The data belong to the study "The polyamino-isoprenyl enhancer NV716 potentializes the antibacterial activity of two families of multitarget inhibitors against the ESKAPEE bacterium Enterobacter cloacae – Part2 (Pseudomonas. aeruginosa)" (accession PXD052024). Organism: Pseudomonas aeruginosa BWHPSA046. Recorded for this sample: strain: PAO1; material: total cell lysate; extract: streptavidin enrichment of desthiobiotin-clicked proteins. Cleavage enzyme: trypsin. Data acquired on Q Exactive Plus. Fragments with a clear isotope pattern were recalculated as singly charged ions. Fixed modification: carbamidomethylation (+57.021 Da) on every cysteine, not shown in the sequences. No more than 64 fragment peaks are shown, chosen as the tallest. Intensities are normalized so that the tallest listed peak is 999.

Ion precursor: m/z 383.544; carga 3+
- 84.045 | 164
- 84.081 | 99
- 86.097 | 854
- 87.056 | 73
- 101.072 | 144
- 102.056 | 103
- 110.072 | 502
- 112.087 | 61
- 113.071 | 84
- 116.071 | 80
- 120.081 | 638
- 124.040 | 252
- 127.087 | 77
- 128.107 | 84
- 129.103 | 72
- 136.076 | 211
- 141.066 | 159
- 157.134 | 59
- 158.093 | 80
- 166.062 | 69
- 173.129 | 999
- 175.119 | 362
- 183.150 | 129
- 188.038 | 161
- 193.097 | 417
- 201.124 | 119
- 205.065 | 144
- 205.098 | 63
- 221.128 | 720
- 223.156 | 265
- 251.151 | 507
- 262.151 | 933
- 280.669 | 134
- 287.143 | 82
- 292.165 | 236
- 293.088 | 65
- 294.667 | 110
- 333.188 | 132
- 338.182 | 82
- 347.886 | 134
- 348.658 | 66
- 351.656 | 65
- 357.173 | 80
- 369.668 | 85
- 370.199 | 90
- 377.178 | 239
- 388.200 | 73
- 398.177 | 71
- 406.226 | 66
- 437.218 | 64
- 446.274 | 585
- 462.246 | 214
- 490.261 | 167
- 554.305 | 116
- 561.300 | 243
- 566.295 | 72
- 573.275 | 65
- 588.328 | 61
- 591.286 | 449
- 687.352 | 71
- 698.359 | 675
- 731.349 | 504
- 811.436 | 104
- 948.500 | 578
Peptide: SIHLHALDSR (prob. 0.99)
PTMs: none | Monoisotopic mass: 1147.6098 Da | Matched intensity: 49% | Cleavages seen: 8 of 9
Fragment annotation: 175.119 = y1; 262.151 = y2; 377.178 = y3; 490.261 = y4; 561.300 = y5; 698.359 = y6; 811.436 = y7; 406.226 = y7++; 948.500 = y8; 201.124 = b2; 338.182 = b3; 588.328 = b5; 294.667 = b5++; 158.093 = y1-NH3; 173.129 = a2; 223.156 = IH-CO internal; 251.151 = IH internal; 437.218 = HALD internal; 86.097 = imm(L/I); 110.072 = imm(H); 112.087 = imm(R-NH3)